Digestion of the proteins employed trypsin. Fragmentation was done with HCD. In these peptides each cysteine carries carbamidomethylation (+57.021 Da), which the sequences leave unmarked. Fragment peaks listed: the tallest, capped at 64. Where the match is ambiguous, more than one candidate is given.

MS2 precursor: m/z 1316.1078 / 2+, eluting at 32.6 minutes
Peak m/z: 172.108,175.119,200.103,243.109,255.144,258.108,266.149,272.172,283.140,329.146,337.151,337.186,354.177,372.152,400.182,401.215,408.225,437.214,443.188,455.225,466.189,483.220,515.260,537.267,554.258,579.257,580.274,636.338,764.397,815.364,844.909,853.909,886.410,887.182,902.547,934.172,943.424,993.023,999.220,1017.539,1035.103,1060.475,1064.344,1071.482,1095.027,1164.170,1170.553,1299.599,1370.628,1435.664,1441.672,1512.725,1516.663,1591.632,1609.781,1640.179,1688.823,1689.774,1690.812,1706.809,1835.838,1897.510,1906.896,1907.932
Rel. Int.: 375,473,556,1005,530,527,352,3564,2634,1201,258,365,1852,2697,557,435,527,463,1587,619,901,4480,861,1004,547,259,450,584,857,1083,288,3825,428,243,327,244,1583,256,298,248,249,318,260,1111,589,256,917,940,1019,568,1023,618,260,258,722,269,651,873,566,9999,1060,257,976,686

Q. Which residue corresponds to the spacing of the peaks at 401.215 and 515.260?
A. Observed 114.045, residue mass 114.043, matched to asparagine (N).

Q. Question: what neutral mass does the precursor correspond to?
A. 2630.201 Da, found by subtracting 1.00728 from the m/z and multiplying the difference by 2.

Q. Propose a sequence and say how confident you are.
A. [Carbamyl]-AQEAPGQAEPPAAAEVQGAGNENEPR (99%)

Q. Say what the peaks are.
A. 175.12 is y1 | 272.17 is y2 | 401.22 is y3 | 515.26 is y4 | 815.36 is y7 | 886.41 is y8 | 943.42 is y9 | 1071.48 is y10 | 1170.55 is y11 | 1299.60 is y12 | 1370.63 is y13 | 1441.67 is y14 | 1706.81 is y17 | 853.91 is y17 2+ | 1835.84 is y18 | 1906.90 is y19 | 1095.03 is y22 2+ | 243.11 is b2 | 372.15 is b3 | 443.19 is b4 | 255.14 is y2-NH3 | 1689.77 is y17-NH3 | 844.91 is y17-H2O 2+ | 579.26 is b6-H2O | 172.11 is int(QA-CO) | 200.10 is int(QA) | 258.11 is int(QE) | 266.15 is int(PPA) | 283.14 is int(PGQ) | 329.15 is int(QEA) | 337.19 is int(PPAA) | 354.18 is int(APGQ) | 408.23 is int(PPAAA) | 483.22 is int(PGQAE) | 537.27 is int(PPAAAE) | 580.27 is int(PGQAEP)

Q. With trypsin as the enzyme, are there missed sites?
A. No missed cleavages.

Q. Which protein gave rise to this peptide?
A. Na(+)/H(+) exchange regulatory cofactor NHE-RF1 (NHERF1, O14745), residues 113 to 138.

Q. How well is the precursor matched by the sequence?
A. theoretical_mz=1316.1051; error=+2.0 ppm.

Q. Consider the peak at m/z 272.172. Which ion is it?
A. Peak at m/z 272.172, assigned y2: the last 2 residues (PR), charge 1+.